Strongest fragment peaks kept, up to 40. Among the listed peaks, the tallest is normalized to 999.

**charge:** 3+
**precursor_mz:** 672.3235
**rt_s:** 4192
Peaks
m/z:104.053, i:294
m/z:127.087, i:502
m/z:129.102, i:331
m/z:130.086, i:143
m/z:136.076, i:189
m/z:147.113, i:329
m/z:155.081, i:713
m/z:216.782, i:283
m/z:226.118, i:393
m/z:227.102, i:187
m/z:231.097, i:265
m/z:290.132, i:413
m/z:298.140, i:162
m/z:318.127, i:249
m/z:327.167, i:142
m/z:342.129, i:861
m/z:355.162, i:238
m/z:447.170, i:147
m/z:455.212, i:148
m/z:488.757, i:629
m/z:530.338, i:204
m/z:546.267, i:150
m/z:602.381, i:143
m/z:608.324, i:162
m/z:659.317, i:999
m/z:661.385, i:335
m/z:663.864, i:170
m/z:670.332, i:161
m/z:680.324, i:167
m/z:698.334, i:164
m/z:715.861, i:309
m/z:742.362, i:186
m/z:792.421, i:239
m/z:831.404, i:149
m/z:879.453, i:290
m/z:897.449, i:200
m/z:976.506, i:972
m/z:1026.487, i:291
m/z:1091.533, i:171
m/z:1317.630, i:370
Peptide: GPAETELPEDPSMMGRLGK
Assignment confidence: 99%
Calculated monoisotopic mass: 2013.9500 Da
Error: -0.6 ppm
Matched intensity: 79%
Precursor neutral mass: 2013.949 Da
Stretches of unproven order: G1-P2, T5-E6, P8-E9, G15-G18
Assigned peaks: 104.053: imm M, 127.087: a2+, 129.102: y1-H2O+, 130.086: y1-NH3+, 147.113: y1+, 155.081: b2+, 226.118: b3+, 227.102: internal-PE, 231.097: internal-ET, 298.140: internal-PAE, 327.167: a4+, 342.129: internal-PED, 355.162: b4+, 447.170: internal-PSMM, 455.212: internal-LPED, 488.757: y9++, 530.338: y5+, 546.267: y10++, 659.317: y12++, 661.385: y6+, 680.324: b7-H2O+, 698.334: b7+, 715.861: y13++, 792.421: y7+, 879.453: y8+, 976.506: y9+, 1091.533: y10+, 1317.630: y12+

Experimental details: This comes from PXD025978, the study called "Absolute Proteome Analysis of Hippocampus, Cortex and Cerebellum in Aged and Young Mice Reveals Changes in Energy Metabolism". This one is from Mus musculus. Experimental condition: strain: C57BL/10J; extract: SDS lysate, MED FASP LysC and trypsin digest. Proteins were cut into peptides with trypsin. The instrument in this experiment was Q Exactive HF; ions were fragmented by HCD.